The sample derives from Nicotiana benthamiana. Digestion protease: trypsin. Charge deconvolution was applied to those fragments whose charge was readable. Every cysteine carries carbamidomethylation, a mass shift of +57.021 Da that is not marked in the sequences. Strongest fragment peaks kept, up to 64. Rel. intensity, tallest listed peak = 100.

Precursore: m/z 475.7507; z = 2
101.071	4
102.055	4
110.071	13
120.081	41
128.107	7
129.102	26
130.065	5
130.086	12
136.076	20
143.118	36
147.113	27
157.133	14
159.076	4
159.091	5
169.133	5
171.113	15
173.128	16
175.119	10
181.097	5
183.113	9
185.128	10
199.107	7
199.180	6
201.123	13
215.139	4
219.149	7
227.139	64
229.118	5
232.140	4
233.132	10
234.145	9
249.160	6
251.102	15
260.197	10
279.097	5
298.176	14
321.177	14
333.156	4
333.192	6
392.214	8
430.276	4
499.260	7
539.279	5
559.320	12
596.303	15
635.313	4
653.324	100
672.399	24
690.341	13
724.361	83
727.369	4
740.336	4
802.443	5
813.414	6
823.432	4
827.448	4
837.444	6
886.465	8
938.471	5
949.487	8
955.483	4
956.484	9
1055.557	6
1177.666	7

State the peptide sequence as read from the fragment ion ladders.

Precursor m/z 475.7507, charge 2+, neutral mass 949.487 Da.

y-ion ladder, read starting at the C-terminus, from H2O plus a proton (19.018):
y1 147.113: +128.095 = K
y2 234.145: +87.032 = S
y3 321.177: +87.032 = S
y4 392.214: +71.037 = A
y5 539.279: +147.065 = F
y6 596.303: +57.024 = G
y7 653.324: +57.021 = G
y8 724.361: +71.037 = A
y9 837.444: +113.083 = L/I
MH+ minus the last y ion: 113.05 = A with the terminal +42.01

Take a proton (1.007) as the start and read the b series from the N-terminus:
b ion 227.139: +226.132 = an unresolved gap
b ion 298.176: +71.037 = A

Match: (+42.01)-ALAGGFASSK, calculated mass 949.487 Da. Telling L from I takes more than these masses.

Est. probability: 99%
Matched peaks: 653.324 -> y7, 724.361 -> y8, 227.139 -> b2, 120.081 -> F immonium, 147.113 -> y1, 129.102 -> y1-H2O, 596.303 -> y6, 321.177 -> y3, 298.176 -> b3, 157.133 -> int. LA-CO, 130.086 -> y1-NH3, 185.128 -> int. LA, 234.145 -> y2, 392.214 -> y4, 837.444 -> y9, 539.279 -> y5, 333.156 -> int. AGGF, 159.076 -> int. AS, 635.313 -> y7-H2O